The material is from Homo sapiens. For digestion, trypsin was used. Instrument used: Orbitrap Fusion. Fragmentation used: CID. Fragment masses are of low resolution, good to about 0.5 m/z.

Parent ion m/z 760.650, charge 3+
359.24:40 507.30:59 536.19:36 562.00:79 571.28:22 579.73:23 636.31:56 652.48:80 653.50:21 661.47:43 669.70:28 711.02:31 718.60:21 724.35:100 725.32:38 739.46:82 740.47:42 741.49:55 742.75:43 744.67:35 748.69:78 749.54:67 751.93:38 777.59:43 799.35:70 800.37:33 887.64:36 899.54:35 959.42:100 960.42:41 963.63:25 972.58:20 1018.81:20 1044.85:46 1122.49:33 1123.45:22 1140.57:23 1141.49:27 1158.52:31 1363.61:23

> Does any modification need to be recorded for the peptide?
Yes, a TMT 6/10/11-plex tag on the N-terminus, carbamidomethylation on C5, carbamidomethylation on C10 and carbamidomethylation on C13.

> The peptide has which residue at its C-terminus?
Arginine (R)

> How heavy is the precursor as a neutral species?
Applying (m/z − 1.00728) × 3 yields 2278.928 Da.

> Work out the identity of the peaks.
359.24 → b1
507.30 → y4
562.00 → y8^2+
579.73 → b8^2+
636.31 → y5
652.48 → b9-H2O^2+
661.47 → b9^2+
739.46 → b4
740.47 → b4 isotope
741.49 → b10^2+
799.35 → y6
800.37 → y6 isotope
887.64 → b12^2+
899.54 → b5
959.42 → y7
960.42 → y7 isotope
1122.49 → y8
1123.45 → y8 isotope
1140.57 → b8-H2O
1158.52 → b8
1363.61 → y11-H2O

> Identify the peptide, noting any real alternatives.
(tmt)-EPPWC(cam)DGSYC(cam)YEC(cam)TAR (secure)

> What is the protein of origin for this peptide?
Rabankyrin-5 (ANKFY1, Q9P2R3), residues 1101 to 1116.

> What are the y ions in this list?
y4, y5, y6, y7 and y8.

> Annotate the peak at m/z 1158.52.
The peak at m/z 1158.52 comes from b8, that is, the first 8 residues (EPPWCDGS), charge 1+.

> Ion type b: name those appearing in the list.
b1, b4, b5, b8, b9, b10 and b12.